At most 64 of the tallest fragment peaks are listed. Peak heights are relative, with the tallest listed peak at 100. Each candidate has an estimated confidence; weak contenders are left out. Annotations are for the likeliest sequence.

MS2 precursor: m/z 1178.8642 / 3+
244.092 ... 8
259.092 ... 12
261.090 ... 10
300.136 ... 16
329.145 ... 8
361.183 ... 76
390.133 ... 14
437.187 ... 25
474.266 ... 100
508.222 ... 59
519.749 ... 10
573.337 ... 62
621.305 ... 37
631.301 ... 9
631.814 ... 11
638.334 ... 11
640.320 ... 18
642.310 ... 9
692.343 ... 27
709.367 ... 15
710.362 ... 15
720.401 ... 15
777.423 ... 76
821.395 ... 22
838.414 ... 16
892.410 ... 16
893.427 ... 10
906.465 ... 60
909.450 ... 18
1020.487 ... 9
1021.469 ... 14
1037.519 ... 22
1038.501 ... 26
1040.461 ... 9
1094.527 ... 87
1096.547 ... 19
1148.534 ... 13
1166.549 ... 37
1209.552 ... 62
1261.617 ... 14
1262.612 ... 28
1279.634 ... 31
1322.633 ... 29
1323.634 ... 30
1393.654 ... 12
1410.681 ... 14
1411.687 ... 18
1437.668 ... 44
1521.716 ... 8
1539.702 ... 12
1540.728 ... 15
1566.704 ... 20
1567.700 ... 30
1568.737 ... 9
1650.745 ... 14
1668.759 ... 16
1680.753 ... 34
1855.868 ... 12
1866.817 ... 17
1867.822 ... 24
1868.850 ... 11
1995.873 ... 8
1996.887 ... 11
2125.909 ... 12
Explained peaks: NE internal 244.092, EE internal 259.092, ME internal 261.090, PMA internal 300.136, AEQ internal 329.145, y3 361.183, MEE internal 390.133, b4-NH3 437.187, y4 474.266, b5-NH3 508.222, y5 573.337, b6-NH3 621.305, b6 638.334, b7-NH3 692.343, b7 709.367, y6 720.401, y7 777.423, b8-NH3 821.395, b8 838.414, b9-NH3 892.410, y8 906.465, b9 909.450, b10-H2O 1020.487, b10-NH3 1021.469, y9 1037.519, b10 1038.501, y10 1094.527, b11-H2O 1148.534, b11 1166.549, y11 1209.552, b12-H2O 1261.617, b12-NH3 1262.612, b12 1279.634, y12 1322.633, y12 13C 1323.634, b13-NH3 1393.654, b13 1410.681, b13 13C 1411.687, y13 1437.668, b14-H2O 1521.716, b14 1539.702, y14 1566.704, y14 13C 1567.700, b15-H2O 1650.745, b15 1668.759, y15 1680.753, y16 1866.817, y16 13C 1867.822, y17 1995.873, y17 13C 1996.887
Interpretation: QPPMALAEAEQLMEEWNEDLDGMEGFVLEGR (99%)
Molecular formula: C152H232N38O53S3; Calculated monoisotopic mass: 3533.5789 Da; Mass error: -2.3 ppm; Bond coverage: 23 of 30; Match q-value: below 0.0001; Measured neutral mass: 3533.571 Da; Order taken from the database: Q1-L6, E29-R31

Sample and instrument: Sample organism: Cricetulus griseus. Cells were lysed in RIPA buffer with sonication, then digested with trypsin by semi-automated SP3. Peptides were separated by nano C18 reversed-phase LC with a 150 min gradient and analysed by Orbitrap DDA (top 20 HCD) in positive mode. Sample conditions: strain: CHO-K1 (monoclonal antibody producing); material: cells; medium: SFM-II; treatment: 37 °C (no shift). Proteolysis: trypsin. Acquisition details: instrument Orbitrap Eclipse, fragmentation HCD.